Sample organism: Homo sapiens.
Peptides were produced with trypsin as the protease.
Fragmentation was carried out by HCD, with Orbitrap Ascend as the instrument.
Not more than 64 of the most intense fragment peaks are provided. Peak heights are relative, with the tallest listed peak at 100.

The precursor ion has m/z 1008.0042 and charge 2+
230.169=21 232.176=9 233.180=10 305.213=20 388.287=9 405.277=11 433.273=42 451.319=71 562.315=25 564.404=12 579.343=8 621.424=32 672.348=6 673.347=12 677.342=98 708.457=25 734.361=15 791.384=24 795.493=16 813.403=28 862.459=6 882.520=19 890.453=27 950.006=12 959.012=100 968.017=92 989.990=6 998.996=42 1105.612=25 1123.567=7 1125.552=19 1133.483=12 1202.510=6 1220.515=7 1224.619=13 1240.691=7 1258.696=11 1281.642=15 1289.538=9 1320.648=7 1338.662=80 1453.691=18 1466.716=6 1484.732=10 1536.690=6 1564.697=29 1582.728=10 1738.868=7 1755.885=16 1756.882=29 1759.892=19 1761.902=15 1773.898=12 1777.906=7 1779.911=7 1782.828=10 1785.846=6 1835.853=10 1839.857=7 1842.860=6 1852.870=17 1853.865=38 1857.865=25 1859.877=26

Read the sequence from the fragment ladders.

The precursor sits at m/z 1008.0042 with charge 2+, so the neutral mass is 2013.994 Da.

y series read C-terminus first; origin at water plus a proton (19.018):
y1 451.319: +432.301 = K(+304.21)
y2 564.404: +113.085 = L/I
y3 621.424: +57.020 = G
y4 708.457: +87.033 = S
y5 795.493: +87.036 = S
y6 882.520: +87.027 = S
y7 1125.552: +243.032 = Y(+79.97)
y8 1224.619: +99.067 = V
y9 1281.642: +57.023 = G
y10 1338.662: +57.020 = G
y11 1453.691: +115.029 = D
y12 1582.728: +129.037 = E
From the last y ion up to MH+: 432.27 = Q with the terminal +304.21

b ions: N-terminus first, starting mass one proton (1.007):
b1 433.273: +432.266 = Q with the terminal +304.21
b2 562.315: +129.042 = E
b3 677.342: +115.027 = D
b4 734.361: +57.019 = G
b5 791.384: +57.023 = G
b6 890.453: +99.069 = V
b7 1133.483: +243.030 = Y(+79.97)
b8 1220.515: +87.032 = S
b? 1564.697: +344.182 = an unassigned stretch
From: last b ion; to: whole peptide (MH+ - H2O); difference: 432.29 = K(+304.21)

matched_peptide = [+304.2071]-QEDGGVY[+79.9663]SSSGLK[+304.2071]; calculated_mass = 2013.991 Da. The ladders do not distinguish L from I.

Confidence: 0.99
Fragment annotation:
ion	m/z
cleaved tag	305.21
a(1)	405.28
b(1)	433.27
y(1)	451.32
b(2)	562.32
y(2)	564.40
y(3)	621.42
b(3)	677.34
y(4)	708.46
b(4)	734.36
b(5)	791.38
y(5)	795.49
a(6)	862.46
y(6)	882.52
b(6)	890.45
precursor-H3PO4(2+)	959.01
precursor-H2O(2+)	999.00
y(7)	1125.55
b(7)	1133.48
b(8)-H2O	1202.51
b(8)	1220.52
y(8)	1224.62
y(9)	1281.64
b(9)-H2O	1289.54
y(10)-H2O	1320.65
y(10)	1338.66
y(11)	1453.69
a(12)	1536.69
b(12)	1564.70
y(12)	1582.73